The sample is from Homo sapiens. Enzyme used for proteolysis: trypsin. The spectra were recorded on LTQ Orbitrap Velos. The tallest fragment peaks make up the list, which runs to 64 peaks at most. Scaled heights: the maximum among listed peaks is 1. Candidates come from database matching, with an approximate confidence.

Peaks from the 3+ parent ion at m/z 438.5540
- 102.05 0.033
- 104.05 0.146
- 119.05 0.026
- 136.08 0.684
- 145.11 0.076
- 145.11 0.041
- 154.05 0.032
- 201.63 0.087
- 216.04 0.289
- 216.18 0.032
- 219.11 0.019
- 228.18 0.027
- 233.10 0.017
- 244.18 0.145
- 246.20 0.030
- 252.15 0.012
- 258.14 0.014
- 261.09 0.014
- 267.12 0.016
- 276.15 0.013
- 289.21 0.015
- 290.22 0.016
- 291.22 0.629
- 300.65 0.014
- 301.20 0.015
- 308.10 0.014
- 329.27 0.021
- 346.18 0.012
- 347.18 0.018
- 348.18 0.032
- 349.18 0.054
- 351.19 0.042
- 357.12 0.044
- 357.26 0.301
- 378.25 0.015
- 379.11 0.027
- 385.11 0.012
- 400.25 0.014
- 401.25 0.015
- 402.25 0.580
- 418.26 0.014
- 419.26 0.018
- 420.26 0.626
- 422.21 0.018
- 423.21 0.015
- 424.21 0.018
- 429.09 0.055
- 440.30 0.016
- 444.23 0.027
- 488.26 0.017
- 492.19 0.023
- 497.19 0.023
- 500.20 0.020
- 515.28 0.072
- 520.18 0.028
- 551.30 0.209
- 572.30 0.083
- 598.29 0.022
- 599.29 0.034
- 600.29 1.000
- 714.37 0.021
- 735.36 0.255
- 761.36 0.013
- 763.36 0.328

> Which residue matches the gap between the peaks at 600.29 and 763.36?
Gap 163.07: tyrosine (Y), residue mass 163.06.

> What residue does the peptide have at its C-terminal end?
K, lysine.

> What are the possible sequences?
* [+144.1021]-VLY[+79.9663]YMEK[+144.1021] (99%)

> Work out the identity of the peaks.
{"291.22": "y1", "420.26": "y2", "551.30": "y3", "276.15": "y3^2", "714.37": "y4", "244.18": "b1", "357.26": "b2", "600.29": "b3", "763.36": "b4", "402.25": "y2-H2O", "201.63": "y2-H2O^2", "216.18": "a1", "329.27": "a2", "572.30": "a3", "735.36": "a4", "233.10": "int(ME-CO)", "261.09": "int(ME)", "357.12": "int(LY[+79.9663])", "520.18": "int(LY[+79.9663]Y)", "102.05": "immonium E", "104.05": "immonium M", "136.08": "immonium Y", "216.04": "immonium Y(ph)"}